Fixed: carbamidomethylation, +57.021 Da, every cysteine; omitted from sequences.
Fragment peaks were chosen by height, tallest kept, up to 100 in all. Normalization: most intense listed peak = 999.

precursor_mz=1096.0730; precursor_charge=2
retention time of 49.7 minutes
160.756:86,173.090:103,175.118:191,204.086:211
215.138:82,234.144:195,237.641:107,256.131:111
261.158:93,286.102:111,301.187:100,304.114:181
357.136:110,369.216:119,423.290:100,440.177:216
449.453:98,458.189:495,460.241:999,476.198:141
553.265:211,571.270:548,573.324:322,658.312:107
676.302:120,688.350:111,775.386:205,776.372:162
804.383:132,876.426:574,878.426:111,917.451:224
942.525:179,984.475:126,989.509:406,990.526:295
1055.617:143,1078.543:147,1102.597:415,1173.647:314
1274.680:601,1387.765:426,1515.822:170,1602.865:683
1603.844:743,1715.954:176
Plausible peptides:
  SDTATISQLTALLTSDLPESK: almost certain, 99%
Molecular formula: C93H159N23O37
Precursor mass error: +2.2 ppm
Share of listed intensity explained: 71%
Bonds covered: 15 of 20
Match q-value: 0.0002
Residues whose order the peaks leave open: S1-T3, A4-T5, P18-E19, S20-K21
Assignments:
| m/z | ion |
|---|---|
| 460.241 | y4 |
| 1602.865 | y15 |
| 1274.680 | y12 |
| 876.426 | y8 |
| 571.270 | b6-H2O |
| 458.189 | b5-H2O |
| 1387.765 | y13 |
| 1102.597 | y10 |
| 989.509 | y9 |
| 573.324 | y5 |
| 1173.647 | y11 |
| 917.451 | b9 |
| 775.386 | y7 |
| 234.144 | y2 |
| 304.114 | b3 |
| 1715.954 | y16 |
| 1515.822 | y14 |
| 776.372 | a8 |
| 476.198 | b5 |
| 804.383 | b8 |
| 676.302 | b7 |
| 286.102 | b3-H2O |
| 688.350 | y6 |
| 357.136 | b4-H2O |
| 658.312 | b7-H2O |
| 173.090 | internal-TA |
| 215.138 | internal-TI |

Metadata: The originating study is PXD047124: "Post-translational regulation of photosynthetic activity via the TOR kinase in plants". Organism of origin: Nicotiana benthamiana. Experimental condition: material: leaf; treatment: biotin labelling; time: 2 h; extract: streptavidin enrichment of biotinylated proteins. The proteins had been digested by trypsin. Run on Q Exactive, fragmented with HCD.